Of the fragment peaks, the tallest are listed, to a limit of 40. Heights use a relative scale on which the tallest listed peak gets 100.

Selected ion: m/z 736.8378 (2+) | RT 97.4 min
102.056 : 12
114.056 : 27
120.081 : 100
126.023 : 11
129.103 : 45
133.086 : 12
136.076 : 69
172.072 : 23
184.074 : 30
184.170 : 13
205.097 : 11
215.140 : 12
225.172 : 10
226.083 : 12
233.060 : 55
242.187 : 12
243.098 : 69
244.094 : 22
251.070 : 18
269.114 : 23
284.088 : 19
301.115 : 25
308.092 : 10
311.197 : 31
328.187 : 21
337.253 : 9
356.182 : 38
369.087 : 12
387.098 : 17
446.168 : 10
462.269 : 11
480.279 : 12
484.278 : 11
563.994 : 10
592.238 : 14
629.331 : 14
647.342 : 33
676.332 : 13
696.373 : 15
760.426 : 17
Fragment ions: 102.056 -> E immonium; 114.056 -> b1; 120.081 -> F immonium; 136.076 -> Y immonium; 172.072 -> internal GN; 205.097 -> internal GF; 226.083 -> internal NE-H2O; 233.060 -> y2-H2O; 242.187 -> internal LK; 243.098 -> b2; 244.094 -> internal NE; 251.070 -> y2; 301.115 -> internal GNE; 328.187 -> a3; 356.182 -> b3; 484.278 -> b4; 629.331 -> b5-H2O; 647.342 -> b5; 676.332 -> b12^2+; 760.426 -> b6
Peptide call: (ac)-AELKYISGFGNEC (prob. 99%)
Formula: C65H97N15O22S; Calculated mass: 1471.6653 Da; Share of listed intensity explained: 65%; Bonds covered: 8 of 12; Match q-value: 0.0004; Taxon: Mus musculus

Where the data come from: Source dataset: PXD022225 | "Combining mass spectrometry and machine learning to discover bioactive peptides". The sample was taken from Mus musculus. The peptides under study were measured in the absence of a protease digestion step. Fragmentation by HCD.